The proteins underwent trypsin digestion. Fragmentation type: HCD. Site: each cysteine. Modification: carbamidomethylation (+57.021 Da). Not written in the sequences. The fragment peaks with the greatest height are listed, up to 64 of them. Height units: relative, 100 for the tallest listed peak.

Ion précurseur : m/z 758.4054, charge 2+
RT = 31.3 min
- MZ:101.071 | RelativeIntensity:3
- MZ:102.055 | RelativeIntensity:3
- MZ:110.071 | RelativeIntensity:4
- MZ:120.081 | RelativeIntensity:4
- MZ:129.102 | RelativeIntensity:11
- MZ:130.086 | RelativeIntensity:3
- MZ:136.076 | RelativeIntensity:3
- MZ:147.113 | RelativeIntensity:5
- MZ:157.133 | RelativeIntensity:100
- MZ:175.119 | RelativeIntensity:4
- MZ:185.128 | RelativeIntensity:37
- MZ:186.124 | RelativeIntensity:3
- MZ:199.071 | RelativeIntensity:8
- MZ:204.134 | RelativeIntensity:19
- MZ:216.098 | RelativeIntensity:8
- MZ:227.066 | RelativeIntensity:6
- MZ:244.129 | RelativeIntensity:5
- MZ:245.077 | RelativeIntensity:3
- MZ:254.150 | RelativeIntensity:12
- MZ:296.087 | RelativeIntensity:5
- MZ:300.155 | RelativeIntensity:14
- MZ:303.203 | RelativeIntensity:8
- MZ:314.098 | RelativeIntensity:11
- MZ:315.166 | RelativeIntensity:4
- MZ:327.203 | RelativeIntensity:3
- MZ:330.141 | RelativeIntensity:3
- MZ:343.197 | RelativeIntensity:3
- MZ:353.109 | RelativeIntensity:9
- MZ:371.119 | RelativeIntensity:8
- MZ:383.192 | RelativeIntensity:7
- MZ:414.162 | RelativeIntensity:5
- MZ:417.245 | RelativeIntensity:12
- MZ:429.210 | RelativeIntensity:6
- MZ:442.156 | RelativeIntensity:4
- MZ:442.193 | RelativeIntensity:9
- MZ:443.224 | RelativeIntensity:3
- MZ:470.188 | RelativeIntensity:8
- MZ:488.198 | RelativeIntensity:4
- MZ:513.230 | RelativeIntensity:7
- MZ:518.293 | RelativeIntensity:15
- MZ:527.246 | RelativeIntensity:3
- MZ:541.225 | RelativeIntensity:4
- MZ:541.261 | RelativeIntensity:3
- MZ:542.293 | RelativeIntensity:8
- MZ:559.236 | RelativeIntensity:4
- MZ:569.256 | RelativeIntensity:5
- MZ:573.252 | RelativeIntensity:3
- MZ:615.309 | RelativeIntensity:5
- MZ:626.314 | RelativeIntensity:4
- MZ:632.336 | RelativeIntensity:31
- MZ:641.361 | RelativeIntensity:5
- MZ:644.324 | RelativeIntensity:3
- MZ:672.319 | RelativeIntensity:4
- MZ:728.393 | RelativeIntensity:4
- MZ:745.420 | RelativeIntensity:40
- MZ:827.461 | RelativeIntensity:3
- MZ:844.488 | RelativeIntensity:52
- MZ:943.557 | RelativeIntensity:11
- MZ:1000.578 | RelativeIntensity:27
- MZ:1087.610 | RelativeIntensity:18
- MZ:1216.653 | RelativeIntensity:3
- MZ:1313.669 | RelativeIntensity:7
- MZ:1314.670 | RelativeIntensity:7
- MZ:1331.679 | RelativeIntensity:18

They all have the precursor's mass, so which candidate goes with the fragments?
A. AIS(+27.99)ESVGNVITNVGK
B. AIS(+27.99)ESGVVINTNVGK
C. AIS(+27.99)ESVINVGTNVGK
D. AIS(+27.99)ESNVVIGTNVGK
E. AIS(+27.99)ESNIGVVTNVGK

B
The counts of b and y ions that match are 14 for A, 17 for B, 13 for C, 11 for D and 11 for E.

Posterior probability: 90%
Labelled peaks:
imm(E): 102.055
y1-H2O: 129.102
y1-NH3: 130.086
y1: 147.113
a2: 157.133
b2: 185.128
y2-H2O: 186.124
y2: 204.134
internal-NT: 216.098
internal-S(+27.99)E-H2O: 227.066
internal-SGV: 244.129
internal-S(+27.99)E: 245.077
b3: 300.155
y3: 303.203
internal-TNV: 315.166
internal-VIN: 327.203
internal-NTN: 330.141
internal-SGVV: 343.197
y4: 417.245
internal-NTNV: 429.210
internal-INTN: 443.224
y5: 518.293
b6: 573.252
y6-NH3: 615.309
y6: 632.336
a7: 644.324
b7: 672.319
y7-NH3: 728.393
y7: 745.420
y8-NH3: 827.461
y8: 844.488
y9: 943.557
y10: 1000.578
y11: 1087.610
y12: 1216.653
y13-H2O: 1313.669
y13-H2O isotope: 1314.670
y13: 1331.679